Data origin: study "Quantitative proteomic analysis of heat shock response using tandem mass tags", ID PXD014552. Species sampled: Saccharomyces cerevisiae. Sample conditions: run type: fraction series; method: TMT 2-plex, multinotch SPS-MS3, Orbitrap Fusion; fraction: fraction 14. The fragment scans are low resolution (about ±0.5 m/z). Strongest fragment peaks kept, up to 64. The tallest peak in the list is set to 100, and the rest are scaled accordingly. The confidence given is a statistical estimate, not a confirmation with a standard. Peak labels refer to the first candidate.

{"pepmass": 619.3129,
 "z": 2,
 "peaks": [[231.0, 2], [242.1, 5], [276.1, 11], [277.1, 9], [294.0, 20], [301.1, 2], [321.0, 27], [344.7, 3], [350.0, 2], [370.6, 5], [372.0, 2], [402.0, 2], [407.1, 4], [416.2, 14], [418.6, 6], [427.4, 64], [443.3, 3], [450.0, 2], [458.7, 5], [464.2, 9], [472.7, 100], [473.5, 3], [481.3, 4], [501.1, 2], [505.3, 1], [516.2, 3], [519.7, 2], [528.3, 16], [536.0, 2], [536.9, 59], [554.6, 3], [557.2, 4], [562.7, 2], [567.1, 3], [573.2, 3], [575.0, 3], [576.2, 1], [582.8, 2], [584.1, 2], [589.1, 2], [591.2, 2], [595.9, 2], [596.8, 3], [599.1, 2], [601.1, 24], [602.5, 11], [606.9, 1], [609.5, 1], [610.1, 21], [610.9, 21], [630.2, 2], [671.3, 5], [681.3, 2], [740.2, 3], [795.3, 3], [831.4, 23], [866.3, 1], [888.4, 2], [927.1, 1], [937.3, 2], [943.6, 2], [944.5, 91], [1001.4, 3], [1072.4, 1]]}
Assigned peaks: {"294.0": "y2 +QF", "407.1": "y3 +I", "567.1": "y4 +C[Carbamidomethyl]", "795.3": "y6 +NN", "937.3": "y8 +AA", "372.0": "b2 +[TMT6plex]-AA", "443.3": "b3 +A", "557.2": "b4 +N", "671.3": "b5 +N", "831.4": "b6 +C[Carbamidomethyl]", "944.5": "b7 +I", "276.1": "y2-H2O", "610.1": "prec-H2O²⁺"}
Interpretation: [TMT6plex]-AAANNC[Carbamidomethyl]IQF
Probability: 0.99
Modifications: a TMT 6/10/11-plex tag on the N-terminus and carbamidomethylation on C6; Calculated monoisotopic mass: 1236.6124 Da; Mass error: -0.9 ppm; Protein: Threonylcarbamoyl-AMP synthase (SUA5, P32579); Location: 418-426; Species: Saccharomyces cerevisiae